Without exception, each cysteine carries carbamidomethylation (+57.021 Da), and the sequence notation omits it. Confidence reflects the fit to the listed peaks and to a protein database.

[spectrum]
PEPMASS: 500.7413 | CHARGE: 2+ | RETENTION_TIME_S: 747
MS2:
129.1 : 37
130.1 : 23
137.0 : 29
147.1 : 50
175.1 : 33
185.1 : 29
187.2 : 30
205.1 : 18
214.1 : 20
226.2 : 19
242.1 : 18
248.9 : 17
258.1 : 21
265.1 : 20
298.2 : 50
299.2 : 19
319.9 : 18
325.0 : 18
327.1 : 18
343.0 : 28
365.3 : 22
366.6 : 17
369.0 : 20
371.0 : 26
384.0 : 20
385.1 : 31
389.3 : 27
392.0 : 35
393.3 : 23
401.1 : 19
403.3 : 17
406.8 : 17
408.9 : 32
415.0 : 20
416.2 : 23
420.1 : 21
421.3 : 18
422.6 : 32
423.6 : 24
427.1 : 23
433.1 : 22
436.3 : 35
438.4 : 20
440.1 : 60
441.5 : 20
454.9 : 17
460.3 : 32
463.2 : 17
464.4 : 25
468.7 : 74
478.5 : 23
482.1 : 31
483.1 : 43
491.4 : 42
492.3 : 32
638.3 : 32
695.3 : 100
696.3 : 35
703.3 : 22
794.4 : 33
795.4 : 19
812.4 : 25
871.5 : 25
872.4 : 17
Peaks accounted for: y1 = 185.1, y2 = 242.1, y6^2 = 319.9, y3 = 343.0, y4 = 440.1, b5 = 460.3, precursor-18^2 = 491.4, y6 = 638.3, y7 = 695.3, y7 iso1 = 696.3
Candidate: TGM[Oxidation]GPTPTGR[Label:13C(6)15N(4)]
Probability correct: 0.99
Alternative assignments: none
Error: -0.3 ppm
Explained intensity: 22%
Cleavages seen: 7 of 9
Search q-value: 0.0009
Protein: DNA damage-inducible protein 1 (DDI1, P40087)
Organism: Saccharomyces cerevisiae
Neutral mass: 999.468 Da
Order taken from the database: T1-M3

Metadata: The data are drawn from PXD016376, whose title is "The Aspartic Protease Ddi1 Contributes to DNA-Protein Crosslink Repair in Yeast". The biological material was derived from Saccharomyces cerevisiae. The sample: material: chromatin fraction. The digest was prepared with trypsin. Note that the data were acquired on Orbitrap Fusion with HCD fragmentation. Fragments were measured at unit resolution, so match them within 0.5 m/z.